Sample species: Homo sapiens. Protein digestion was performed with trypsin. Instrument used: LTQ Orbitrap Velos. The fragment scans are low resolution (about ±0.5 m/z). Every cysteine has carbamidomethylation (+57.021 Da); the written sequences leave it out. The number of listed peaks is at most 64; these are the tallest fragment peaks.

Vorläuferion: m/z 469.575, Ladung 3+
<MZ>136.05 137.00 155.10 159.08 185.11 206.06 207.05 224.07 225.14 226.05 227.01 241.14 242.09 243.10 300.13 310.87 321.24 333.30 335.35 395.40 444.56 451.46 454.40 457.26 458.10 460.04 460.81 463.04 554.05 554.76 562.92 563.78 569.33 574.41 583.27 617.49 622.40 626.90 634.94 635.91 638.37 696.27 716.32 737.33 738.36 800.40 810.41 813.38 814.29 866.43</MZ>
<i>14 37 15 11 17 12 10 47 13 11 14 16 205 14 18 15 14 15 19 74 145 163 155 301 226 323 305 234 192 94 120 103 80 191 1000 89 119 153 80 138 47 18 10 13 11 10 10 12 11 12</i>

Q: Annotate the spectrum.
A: 137.00 -> y1-H2O, 224.07 -> y2-H2O, 242.09 -> y2, 554.05 -> y9(2+), 569.33 -> y5-H2O, 574.41 -> b9-H2O(2+), 583.27 -> b9(2+), 622.40 -> y10(2+), 626.90 -> b10(2+)

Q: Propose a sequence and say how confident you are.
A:
#1 YK[Label:13C(6)15N(2)]R[Label:13C(6)15N(4)]QPEESESK[Label:13C(6)15N(2)]: 99%

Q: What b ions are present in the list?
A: b9 and b10.